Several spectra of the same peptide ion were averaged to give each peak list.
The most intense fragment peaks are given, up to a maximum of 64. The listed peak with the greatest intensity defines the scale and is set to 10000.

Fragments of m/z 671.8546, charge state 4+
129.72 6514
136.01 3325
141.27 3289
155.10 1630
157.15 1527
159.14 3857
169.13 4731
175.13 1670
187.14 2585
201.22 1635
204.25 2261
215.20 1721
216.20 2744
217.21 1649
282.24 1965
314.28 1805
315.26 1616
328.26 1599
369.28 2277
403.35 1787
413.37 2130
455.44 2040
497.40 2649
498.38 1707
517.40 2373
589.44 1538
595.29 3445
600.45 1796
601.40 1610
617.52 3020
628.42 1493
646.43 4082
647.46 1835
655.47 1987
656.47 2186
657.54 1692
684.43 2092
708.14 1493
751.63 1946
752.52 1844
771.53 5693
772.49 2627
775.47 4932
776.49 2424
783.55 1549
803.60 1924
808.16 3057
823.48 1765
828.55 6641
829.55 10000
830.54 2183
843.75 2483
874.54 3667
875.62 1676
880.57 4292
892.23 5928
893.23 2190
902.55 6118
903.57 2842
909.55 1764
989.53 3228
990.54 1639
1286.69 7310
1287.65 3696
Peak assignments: 204.25 = y2, 314.28 = y3-18, 403.35 = y4, 517.40 = y5, 595.29 = y17(3+) or y11(2+), 600.45 = b5-17, 617.52 = b5, 628.42 = y6-18, 646.43 = y6, 647.46 = y6 isotope, 708.14 = y13(2+), 751.63 = y14(2+), 771.53 = b7, 772.49 = b7 isotope, 775.47 = y7, 776.49 = y7 isotope, 808.16 = y15(2+), 843.75 = y16(2+), 874.54 = y8, 875.62 = y8 isotope, 892.23 = y17(2+), 902.55 = b8, 903.57 = b8 isotope, 989.53 = y9, 990.54 = y9 isotope, 1286.69 = y12, 1287.65 = y12 isotope
Proposed sequence: FKLEVPGMPALSKPTVDVEENAQGK, probability 0.99
PTMs: none | Chemical formula: C119H194N30O38S | Calculated monoisotopic mass: 2683.3891 Da | Explained intensity: 46% | Bonds covered: 15 of 24

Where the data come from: The sample was obtained from Zea mays. Peptides were fragmented with HCD. Fragments were measured at unit resolution, so match them within 0.5 m/z.